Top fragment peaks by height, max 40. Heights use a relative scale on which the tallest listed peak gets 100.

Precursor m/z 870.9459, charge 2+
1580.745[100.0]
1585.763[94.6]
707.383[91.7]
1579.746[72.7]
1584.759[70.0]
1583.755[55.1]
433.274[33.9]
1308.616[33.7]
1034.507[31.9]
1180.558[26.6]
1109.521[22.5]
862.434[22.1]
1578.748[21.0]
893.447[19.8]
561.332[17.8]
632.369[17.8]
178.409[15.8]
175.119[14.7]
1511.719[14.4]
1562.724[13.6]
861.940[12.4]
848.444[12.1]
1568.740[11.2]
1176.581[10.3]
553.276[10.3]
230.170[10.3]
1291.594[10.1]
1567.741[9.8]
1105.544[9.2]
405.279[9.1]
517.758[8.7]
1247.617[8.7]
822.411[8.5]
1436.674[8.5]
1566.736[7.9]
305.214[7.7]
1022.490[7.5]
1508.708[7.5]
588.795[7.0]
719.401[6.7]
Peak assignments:
175.119,y1
305.214,intact tag
405.279,a1
433.274,b1
561.332,b2
632.369,b3
707.383,y7
719.401,b4
822.411,y8
848.444,b5
861.940,p-H2O++
862.434,p-NH3++
893.447,y9
1022.490,y10
1034.507,b7
1105.544,b8
1109.521,y11
1176.581,b9
1180.558,y12
1247.617,b10
1291.594,y13-NH3
1308.616,y13
Peptide: [+304.2071]-QQASEADAAAATFR (99%)
Modified residues: a TMTpro tag on the N-terminus
Calculated monoisotopic mass: 1739.8763 Da
Precursor mass error: +0.5 ppm
Bonds covered: 11 of 13
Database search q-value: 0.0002
Protein match: Galactose-1-phosphate uridylyltransferase (GALT, P07902)
Species: Homo sapiens
Precursor neutral mass: 1739.877 Da
Order not fixed by the main ion series: A11-F13

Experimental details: Organism: Homo sapiens. Conditions of this sample: strain: HCT116; material: cell lysate; extract: soluble fraction after 48-58 °C heat gradient; multiplexed treatments: water control, O-acetyl-ADP-ribose, ADP-ribose, nicotinamide, NAD, AMP (1 mM each). The sample was digested using trypsin. Precursors were fragmented using HCD; instrument: Orbitrap Fusion Lumos.